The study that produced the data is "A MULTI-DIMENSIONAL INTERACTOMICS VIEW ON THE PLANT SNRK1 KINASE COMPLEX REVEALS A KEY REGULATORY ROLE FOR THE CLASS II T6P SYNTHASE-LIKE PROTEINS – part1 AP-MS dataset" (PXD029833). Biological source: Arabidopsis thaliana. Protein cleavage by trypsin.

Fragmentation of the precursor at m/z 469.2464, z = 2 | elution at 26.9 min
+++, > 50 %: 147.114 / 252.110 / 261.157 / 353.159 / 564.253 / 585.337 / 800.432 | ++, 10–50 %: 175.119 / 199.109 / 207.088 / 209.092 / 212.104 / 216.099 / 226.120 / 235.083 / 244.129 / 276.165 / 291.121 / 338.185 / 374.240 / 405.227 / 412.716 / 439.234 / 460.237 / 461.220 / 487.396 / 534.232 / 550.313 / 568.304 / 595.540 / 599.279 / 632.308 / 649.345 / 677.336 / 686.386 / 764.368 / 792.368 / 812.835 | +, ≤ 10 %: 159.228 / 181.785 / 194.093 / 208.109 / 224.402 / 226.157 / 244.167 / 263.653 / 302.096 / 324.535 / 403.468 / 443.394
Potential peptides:
1. HNTPNLNK | confident, 99%
PTMs: none; Calculated monoisotopic mass: 936.4777 Da; Mass error: +0.6 ppm; Matched intensity: 62%; Bonds covered: 6 of 7; Stretches of unproven order: P4-N5
Interpreted peaks: y(1) at 147.114, int(TP) at 199.109, int(PN) at 212.104, int(NT) at 216.099, b(2)-NH3 at 235.083, y(2)-NH3 at 244.129, b(2) at 252.110, y(2) at 261.157, b(3) at 353.159, y(3) at 374.240, int(PNLN) at 439.234, p-H2O²⁺ at 460.237, b(5) at 564.253, y(5)-NH3 at 568.304, y(5) at 585.337, a(6) at 649.345, b(6) at 677.336, y(6) at 686.386, y(7) at 800.432